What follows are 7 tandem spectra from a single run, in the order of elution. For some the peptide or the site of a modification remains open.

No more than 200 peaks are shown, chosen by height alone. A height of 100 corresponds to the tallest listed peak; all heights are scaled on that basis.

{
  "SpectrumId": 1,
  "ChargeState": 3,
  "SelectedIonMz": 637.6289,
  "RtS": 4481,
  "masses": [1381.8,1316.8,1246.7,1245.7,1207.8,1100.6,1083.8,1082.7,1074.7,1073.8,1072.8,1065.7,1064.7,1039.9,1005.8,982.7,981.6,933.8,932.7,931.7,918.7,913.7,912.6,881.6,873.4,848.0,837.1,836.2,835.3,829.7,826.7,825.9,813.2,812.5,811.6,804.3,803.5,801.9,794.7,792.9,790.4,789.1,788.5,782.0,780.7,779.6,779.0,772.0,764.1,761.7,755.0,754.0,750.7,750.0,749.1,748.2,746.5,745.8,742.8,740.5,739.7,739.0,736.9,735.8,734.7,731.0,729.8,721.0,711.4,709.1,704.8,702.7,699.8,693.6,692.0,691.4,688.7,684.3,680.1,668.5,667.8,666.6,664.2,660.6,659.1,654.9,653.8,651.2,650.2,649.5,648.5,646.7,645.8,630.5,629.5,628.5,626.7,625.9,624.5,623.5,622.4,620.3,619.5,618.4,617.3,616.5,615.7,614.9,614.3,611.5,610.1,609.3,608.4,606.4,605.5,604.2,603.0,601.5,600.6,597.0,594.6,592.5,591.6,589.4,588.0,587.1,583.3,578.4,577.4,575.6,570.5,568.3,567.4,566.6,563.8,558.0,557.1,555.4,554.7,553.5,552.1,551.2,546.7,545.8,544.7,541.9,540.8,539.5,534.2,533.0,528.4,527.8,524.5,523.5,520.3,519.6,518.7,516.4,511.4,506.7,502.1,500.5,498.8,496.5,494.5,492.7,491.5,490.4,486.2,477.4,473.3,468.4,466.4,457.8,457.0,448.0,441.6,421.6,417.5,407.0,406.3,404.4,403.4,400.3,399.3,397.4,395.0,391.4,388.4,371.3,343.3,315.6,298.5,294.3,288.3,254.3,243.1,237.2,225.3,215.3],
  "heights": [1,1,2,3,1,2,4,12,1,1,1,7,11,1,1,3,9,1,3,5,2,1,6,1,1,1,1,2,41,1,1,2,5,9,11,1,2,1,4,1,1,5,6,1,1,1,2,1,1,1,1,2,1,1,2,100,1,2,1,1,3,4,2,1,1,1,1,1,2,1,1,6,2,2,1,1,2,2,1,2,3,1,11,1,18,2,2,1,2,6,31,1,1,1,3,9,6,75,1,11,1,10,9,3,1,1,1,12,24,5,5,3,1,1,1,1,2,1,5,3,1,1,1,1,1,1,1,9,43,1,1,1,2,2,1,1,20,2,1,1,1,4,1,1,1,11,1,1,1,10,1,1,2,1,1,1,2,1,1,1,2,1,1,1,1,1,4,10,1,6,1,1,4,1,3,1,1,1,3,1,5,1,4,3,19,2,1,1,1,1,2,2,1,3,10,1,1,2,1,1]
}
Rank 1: EIC(+71.04)PAGHGYTYASSDIR (prob. 90%)
Formula: C82H123N23O28S; Theoretical neutral mass: 1909.8629 Da; Protein's organism: Homo sapiens; Measured neutral mass: 1909.865 Da
Matched peaks: y(2) (288.3), b(3)-H2O (399.3), b(3)-H2O iso1 (400.3), y(3) (403.4), y(3) iso1 (404.4), y(8)^2+ (457.0), y(4) (490.4), y(4) iso1 (491.5), b(10)-H2O^2+ (541.9), y(15)^3+ (557.1), y(5) (577.4), y(5) iso1 (578.4), b(11)-H2O^2+ (623.5), y(6) (648.5), y(6) iso1 (649.5), b(12)-H2O^2+ (659.1), y(12)^2+ (664.2), y(14)^2+ (748.2), y(7) (811.6), y(15)^2+ (835.3), y(8) (912.6), y(8) iso1 (913.7), b(9)-H2O (981.6), b(9)-H2O iso1 (982.7), b(10)-H2O (1082.7), b(10)-H2O iso1 (1083.8), b(11)-H2O (1245.7), b(11)-H2O iso1 (1246.7)

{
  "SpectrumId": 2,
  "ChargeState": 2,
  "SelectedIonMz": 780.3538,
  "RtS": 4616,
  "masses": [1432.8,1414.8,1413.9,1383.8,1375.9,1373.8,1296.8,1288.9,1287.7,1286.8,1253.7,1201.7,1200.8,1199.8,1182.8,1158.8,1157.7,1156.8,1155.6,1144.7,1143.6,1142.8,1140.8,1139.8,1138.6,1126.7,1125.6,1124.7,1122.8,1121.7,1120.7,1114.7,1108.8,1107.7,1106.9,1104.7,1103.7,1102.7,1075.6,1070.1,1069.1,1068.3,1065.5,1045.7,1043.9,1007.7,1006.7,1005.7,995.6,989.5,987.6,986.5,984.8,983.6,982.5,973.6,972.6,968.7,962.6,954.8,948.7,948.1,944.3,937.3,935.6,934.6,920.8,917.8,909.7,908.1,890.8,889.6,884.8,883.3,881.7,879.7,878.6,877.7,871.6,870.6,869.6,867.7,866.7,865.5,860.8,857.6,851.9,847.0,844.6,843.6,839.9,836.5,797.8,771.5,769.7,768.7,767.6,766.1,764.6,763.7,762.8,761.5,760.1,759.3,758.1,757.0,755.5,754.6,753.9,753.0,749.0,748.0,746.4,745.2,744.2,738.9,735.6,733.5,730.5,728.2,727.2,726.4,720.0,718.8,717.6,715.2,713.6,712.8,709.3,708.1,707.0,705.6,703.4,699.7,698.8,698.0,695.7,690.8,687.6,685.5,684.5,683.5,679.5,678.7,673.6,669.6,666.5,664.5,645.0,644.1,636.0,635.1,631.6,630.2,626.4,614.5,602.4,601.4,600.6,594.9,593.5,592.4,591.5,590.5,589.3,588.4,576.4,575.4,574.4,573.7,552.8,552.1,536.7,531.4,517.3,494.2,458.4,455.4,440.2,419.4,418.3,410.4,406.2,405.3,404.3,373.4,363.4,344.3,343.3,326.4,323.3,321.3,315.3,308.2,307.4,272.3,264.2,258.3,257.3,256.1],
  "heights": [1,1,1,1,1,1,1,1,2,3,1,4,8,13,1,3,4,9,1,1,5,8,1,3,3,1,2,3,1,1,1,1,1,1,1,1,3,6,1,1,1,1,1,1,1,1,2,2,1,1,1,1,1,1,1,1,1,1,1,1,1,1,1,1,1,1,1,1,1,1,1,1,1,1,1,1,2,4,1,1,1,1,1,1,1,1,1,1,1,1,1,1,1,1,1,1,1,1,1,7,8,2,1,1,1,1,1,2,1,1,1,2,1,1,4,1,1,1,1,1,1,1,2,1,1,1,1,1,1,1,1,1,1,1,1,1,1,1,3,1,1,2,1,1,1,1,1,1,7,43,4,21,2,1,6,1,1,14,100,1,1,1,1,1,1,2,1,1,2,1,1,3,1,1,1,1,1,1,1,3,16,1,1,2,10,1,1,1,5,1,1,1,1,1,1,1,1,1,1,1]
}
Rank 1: WSSPPQC(+57.02)E(+14.02)GLPC(+57.02)K (prob. 85%)
Formula: C67H102N18O21S2; Theoretical neutral mass: 1558.6908 Da; Protein's organism: Homo sapiens; Measured neutral mass: 1558.693 Da
Matched peaks: b(3)-H2O (343.3), y(3) (404.3), y(3) iso1 (405.3), y(9)^2+ (552.1), y(10)^2+ (600.6), y(11)-H2O^2+ (635.1), y(11)^2+ (644.1), b(6) (683.5), b(6) iso1 (684.5), y(12)^2+ (687.6), y(7) (877.7), y(7) iso1 (878.6), y(9) (1102.7), y(9) iso1 (1103.7), b(10)-H2O (1138.6), b(10) (1156.8), b(10) iso1 (1157.7), y(10) (1199.8), y(10) iso1 (1200.8), y(11) (1286.8), y(11) iso1 (1287.7)

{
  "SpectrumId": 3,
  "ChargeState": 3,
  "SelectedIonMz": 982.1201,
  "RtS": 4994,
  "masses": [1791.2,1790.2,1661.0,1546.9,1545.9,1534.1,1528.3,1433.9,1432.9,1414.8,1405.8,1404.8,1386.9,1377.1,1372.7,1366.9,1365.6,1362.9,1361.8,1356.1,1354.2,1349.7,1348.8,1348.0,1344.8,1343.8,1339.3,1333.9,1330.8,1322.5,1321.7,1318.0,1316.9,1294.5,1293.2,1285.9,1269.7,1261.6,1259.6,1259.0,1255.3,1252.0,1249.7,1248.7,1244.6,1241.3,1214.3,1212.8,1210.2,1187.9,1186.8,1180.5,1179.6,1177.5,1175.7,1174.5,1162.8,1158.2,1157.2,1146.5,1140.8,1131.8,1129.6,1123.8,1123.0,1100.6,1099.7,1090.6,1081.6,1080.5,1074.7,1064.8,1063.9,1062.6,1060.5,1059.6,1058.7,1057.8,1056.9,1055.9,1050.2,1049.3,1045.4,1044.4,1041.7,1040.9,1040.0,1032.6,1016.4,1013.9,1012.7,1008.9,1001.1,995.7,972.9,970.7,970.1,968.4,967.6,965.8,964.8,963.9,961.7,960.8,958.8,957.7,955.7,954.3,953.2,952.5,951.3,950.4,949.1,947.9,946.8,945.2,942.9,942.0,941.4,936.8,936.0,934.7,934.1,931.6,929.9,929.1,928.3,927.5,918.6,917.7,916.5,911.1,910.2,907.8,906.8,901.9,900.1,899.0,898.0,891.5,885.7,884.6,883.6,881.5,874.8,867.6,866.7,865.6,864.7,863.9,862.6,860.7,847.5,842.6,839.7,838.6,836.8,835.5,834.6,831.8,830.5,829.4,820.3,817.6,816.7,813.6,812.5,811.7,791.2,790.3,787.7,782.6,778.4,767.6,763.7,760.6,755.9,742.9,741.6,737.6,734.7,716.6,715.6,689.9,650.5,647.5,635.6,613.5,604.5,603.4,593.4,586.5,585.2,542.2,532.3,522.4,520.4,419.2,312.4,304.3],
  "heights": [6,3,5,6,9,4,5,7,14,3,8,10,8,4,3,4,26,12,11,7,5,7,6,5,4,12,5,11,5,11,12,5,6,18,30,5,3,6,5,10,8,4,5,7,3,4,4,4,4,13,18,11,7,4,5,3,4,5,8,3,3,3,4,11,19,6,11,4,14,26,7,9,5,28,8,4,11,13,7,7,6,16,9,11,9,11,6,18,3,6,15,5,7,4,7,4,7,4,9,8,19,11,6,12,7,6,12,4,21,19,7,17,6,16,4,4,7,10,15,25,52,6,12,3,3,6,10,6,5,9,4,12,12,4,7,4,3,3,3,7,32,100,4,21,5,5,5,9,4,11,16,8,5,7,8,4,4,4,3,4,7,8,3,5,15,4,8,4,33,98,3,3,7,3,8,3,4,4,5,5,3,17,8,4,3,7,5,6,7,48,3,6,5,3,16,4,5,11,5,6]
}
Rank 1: SGASGPENFQVGSM(+15.99)PPAQQQ(+0.98)ITSGQMHR (prob. 35%) or SGASGPENFQVGSM(+15.99)PPAQQ(+0.98)QITSGQMHR (prob. 35%) or SGASGPENFQVGSM(+15.99)PPAQQQITSGQ(+0.98)MHR (prob. 10%) or SGASGPENFQVGSM(+15.99)PPAQ(+0.98)QQITSGQMHR (prob. 5%)
Protein's organism: Homo sapiens; Measured neutral mass: 2943.338 Da
Matched peaks for the leading candidate: y(6) (715.6), y(14)^2+ (790.3), y(23)^3+ (862.6), y(15)^2+ (863.9), y(17)^2+ (936.0), y(27)^3+ (953.2), y(20)^2+ (1123.0), y(21)^2+ (1180.5), y(23)^2+ (1293.2), y(24)^2+ (1321.7), b(14) (1365.6)

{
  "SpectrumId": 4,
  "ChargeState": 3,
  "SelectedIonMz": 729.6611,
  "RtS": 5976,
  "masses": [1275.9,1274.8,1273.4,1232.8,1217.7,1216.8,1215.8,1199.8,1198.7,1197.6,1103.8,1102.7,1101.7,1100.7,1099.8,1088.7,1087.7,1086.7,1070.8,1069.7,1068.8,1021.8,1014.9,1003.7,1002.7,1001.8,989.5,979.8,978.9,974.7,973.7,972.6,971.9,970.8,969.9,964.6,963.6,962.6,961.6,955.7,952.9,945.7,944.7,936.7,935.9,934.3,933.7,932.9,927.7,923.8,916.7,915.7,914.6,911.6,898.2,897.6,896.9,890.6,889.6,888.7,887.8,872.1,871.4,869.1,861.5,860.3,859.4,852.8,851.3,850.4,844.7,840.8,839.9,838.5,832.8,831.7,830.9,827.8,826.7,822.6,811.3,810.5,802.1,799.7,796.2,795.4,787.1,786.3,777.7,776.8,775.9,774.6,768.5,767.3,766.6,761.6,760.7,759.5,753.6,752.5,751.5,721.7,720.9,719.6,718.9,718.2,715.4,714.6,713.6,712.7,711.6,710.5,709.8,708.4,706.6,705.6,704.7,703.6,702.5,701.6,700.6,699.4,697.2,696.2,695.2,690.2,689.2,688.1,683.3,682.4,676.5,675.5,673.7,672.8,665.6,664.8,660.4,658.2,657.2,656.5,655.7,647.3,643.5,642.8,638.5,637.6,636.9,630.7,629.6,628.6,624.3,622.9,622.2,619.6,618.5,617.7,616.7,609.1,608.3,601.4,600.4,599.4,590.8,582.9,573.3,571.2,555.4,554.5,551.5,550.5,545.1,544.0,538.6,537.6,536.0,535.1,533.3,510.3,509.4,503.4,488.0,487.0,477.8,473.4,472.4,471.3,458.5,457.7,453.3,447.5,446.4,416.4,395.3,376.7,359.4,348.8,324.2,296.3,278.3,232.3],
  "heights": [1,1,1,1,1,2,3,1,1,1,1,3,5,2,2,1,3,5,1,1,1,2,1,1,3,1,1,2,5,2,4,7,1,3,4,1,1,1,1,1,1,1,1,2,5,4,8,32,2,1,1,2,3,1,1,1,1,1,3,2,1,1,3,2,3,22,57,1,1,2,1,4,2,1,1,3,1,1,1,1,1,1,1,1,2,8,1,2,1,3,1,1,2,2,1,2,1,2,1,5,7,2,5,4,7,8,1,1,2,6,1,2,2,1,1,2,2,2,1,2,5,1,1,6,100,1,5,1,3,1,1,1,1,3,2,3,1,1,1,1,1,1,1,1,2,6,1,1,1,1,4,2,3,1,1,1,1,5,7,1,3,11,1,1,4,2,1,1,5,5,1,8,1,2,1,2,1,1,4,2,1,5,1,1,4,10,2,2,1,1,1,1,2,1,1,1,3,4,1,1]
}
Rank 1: KC(+57.02)YFPYLEN(+0.98)GYNQNYGR (prob. 98%)
Formula: C99H135N25O30S; Theoretical neutral mass: 2185.9527 Da; Measured neutral mass: 2185.961 Da
Matched peaks: y(4) (509.4), y(4) iso1 (510.3), y(9)^2+ (544.0), b(8)^2+ (551.5), b(4) (599.4), b(4) iso1 (600.4), b(11)^2+ (718.9), y(6) (751.5), b(6) (859.4), b(6) iso1 (860.3), y(7) (914.6), y(7) iso1 (915.7), b(7) (972.6), b(7) iso1 (973.7), y(9) (1086.7), y(9) iso1 (1087.7), b(8) (1101.7), b(8) iso1 (1102.7), y(10) (1215.8)

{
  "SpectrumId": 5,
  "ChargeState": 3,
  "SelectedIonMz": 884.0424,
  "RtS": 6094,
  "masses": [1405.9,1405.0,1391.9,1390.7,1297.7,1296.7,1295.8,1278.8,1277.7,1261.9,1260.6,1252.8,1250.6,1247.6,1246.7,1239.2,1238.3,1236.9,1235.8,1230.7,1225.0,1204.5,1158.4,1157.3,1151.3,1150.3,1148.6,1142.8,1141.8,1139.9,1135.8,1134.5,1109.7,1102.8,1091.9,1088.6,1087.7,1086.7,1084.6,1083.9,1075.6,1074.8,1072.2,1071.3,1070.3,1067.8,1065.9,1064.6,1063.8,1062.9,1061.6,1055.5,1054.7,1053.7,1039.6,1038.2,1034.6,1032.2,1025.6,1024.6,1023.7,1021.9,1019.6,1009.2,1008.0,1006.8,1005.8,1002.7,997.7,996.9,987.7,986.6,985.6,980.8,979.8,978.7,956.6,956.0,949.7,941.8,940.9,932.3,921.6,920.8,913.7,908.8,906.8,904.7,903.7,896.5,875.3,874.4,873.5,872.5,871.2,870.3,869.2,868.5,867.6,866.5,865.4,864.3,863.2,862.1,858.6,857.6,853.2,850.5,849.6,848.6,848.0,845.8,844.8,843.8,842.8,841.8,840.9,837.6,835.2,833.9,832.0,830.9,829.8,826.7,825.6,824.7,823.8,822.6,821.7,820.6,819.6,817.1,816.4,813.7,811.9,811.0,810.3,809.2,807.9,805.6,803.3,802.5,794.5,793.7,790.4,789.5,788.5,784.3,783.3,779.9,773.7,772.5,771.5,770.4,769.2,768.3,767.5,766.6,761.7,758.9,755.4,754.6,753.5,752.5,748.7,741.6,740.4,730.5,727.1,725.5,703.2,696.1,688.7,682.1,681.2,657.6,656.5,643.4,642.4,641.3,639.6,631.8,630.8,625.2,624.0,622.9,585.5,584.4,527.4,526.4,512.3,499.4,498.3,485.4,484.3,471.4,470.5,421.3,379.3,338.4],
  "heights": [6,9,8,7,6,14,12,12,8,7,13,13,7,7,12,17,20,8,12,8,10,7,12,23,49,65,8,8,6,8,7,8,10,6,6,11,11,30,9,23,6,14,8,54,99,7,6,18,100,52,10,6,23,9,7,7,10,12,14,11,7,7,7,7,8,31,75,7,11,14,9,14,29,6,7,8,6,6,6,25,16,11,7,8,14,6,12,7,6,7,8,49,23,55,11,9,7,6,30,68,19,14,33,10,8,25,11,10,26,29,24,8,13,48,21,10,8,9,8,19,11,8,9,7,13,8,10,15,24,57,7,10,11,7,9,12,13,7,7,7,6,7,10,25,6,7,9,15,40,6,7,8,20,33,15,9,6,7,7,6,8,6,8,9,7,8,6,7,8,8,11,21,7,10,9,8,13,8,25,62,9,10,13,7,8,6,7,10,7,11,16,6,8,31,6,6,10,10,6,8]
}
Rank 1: FGFC(+57.02)PMAAHEEIC(+71.04)TTNEGVM(+15.99)YR (prob. 90%)
Formula: C113H168N30O36S4; Theoretical neutral mass: 2649.1120 Da; Protein's organism: Homo sapiens; Measured neutral mass: 2649.105 Da
Matched peaks: y(2) (338.4), y(3) (485.4), b(4) (512.3), y(4) (584.4), b(11)^2+ (639.6), y(5) (641.3), y(5) iso1 (642.4), b(12)^2+ (696.1), b(6) (740.4), y(6) (770.4), y(6) iso1 (771.5), y(15)^2+ (920.8), b(16)^2+ (940.9), y(8) (985.6), y(8) iso1 (986.6), b(17)^2+ (1005.8), b(9) (1019.6), y(18)^2+ (1070.3), b(19)^2+ (1083.9), y(9) (1086.7), y(9) iso1 (1087.7), b(10) (1148.6), y(19)^2+ (1150.3), b(20)^2+ (1157.3), y(10) (1260.6), b(11) (1277.7), b(12) (1390.7)

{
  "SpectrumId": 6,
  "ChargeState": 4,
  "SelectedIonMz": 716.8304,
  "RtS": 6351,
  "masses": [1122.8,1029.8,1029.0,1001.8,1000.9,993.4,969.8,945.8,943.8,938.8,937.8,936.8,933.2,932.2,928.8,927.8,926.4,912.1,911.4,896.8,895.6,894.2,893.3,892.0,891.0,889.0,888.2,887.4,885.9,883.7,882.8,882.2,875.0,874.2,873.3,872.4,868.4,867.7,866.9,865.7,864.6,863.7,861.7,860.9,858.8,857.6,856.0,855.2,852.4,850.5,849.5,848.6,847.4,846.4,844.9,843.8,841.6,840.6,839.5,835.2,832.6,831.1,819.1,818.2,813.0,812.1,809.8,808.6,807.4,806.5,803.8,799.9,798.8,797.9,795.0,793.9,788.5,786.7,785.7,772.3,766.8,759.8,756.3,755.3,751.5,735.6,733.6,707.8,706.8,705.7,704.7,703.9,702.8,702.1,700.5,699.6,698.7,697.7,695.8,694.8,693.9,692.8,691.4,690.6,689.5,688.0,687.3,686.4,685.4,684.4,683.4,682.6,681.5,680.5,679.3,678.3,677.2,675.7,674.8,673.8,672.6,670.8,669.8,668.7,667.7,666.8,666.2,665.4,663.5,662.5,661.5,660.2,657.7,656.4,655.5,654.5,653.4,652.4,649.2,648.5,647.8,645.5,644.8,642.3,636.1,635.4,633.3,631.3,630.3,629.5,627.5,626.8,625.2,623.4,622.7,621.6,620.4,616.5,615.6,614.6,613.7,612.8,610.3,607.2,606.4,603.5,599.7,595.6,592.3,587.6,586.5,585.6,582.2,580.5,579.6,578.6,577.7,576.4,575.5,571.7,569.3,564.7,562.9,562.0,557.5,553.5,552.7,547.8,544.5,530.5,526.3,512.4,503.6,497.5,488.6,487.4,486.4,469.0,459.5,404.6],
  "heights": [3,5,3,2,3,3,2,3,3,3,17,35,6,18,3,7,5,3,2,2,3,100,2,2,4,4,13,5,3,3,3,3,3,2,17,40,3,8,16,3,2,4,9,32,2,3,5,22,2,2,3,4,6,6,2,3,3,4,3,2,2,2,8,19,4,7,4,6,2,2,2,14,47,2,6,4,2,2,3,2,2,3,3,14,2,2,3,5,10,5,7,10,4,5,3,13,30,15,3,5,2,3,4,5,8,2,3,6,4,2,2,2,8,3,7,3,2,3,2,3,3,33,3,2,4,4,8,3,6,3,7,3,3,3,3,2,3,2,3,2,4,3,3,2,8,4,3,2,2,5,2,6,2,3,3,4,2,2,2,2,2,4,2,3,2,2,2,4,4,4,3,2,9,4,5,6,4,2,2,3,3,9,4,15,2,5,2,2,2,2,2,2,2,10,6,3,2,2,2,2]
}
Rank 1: ADVQAHGEGQEFSITC(+71.04)LVDEEEMKK (prob. 50%)
Measured neutral mass: 2863.292 Da
Matched peaks: b(10)^2+ (497.5), b(11)^2+ (562.0), y(11)^2+ (698.7), y(12)^2+ (755.3), y(13)^2+ (798.8), y(22)^3+ (860.9), y(14)^2+ (872.4), y(15)^2+ (936.8)

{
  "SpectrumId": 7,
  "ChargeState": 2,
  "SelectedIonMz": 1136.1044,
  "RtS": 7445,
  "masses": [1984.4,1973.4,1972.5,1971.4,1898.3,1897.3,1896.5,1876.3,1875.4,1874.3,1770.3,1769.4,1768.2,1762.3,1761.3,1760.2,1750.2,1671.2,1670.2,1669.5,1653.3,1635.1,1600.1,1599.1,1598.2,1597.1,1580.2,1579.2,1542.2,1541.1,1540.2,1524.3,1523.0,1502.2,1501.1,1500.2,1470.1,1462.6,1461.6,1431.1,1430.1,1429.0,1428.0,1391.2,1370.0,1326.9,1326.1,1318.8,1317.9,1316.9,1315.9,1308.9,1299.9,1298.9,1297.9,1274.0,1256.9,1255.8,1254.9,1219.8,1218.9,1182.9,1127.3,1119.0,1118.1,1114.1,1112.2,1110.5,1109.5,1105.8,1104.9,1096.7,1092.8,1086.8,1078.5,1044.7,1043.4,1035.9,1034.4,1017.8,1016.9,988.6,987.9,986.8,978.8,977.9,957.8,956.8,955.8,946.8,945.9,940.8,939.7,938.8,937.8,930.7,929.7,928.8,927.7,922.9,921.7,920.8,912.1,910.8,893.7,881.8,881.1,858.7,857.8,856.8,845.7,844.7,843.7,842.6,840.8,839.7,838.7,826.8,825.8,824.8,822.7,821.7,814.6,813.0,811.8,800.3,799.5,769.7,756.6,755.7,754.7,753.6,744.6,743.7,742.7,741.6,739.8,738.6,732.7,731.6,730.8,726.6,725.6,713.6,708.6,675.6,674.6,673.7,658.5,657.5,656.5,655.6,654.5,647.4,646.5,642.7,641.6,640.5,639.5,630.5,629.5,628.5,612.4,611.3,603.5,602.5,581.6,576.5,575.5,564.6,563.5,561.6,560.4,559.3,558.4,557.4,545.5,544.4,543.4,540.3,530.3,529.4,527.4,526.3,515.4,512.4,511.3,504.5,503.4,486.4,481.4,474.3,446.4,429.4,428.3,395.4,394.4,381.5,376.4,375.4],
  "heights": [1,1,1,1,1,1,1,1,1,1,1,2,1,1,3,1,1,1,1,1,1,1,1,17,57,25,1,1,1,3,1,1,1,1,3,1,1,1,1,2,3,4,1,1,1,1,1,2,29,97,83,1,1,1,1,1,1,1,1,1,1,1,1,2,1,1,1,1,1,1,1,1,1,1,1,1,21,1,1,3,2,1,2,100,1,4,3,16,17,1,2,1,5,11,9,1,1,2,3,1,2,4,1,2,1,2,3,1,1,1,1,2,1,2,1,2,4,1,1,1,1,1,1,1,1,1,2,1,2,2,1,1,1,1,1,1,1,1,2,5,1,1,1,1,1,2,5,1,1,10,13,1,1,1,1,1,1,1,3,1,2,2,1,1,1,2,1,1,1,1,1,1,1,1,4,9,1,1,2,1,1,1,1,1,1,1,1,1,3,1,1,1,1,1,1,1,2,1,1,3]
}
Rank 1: none found
Measured neutral mass: 2270.194 Da

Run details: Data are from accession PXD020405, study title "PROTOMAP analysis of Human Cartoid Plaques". The specimen is from Homo sapiens. The study compares the proteome of ruptured (ulcerated) regions of human carotid atherosclerotic plaques with stable plaque tissue from the same specimens, using the PROTOMAP approach. Recorded for this sample: material: carotid atherosclerotic plaque tissue; clinical group: carotid atherosclerosis; method: SDS-PAGE in-gel tryptic digest, label-free LC-MS/MS; fraction: gel band 2. Protein digestion was performed with trypsin. The experiment used CID for fragmentation. Fragments were measured at unit resolution, so match them within 0.5 m/z.